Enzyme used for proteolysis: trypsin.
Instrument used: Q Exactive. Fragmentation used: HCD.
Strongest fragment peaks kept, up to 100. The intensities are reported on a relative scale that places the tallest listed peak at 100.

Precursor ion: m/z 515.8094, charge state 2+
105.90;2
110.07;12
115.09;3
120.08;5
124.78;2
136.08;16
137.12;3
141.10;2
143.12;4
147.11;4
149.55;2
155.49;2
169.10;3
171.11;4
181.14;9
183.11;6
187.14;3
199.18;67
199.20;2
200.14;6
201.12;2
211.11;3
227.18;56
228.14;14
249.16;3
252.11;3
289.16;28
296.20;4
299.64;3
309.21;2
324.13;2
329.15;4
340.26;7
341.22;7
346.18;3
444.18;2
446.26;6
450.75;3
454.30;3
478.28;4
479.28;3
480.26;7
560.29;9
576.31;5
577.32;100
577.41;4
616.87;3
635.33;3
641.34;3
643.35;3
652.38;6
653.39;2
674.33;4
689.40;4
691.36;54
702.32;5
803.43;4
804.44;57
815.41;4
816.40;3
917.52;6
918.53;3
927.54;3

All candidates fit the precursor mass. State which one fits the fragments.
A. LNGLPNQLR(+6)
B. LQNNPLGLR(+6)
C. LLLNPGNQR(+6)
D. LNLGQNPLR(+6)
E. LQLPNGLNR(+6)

The peptide is LLLNPGNQR(+6) (C). Compare the matched b and y ions: 3 for A, 2 for B, 10 for C, 4 for D and 2 for E.

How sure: very strong
Peaks accounted for: {"181.14": "y1", "199.18": "a2", "200.14": "internal-LN-CO", "227.18": "b2", "228.14": "internal-LN", "289.16": "y5^2", "340.26": "b3", "341.22": "internal-LLN", "346.18": "y6^2", "450.75": "y8-NH3^2", "454.30": "b4", "480.26": "y4", "560.29": "y5-NH3", "577.32": "y5", "674.33": "y6-NH3", "691.36": "y6", "804.44": "y7"}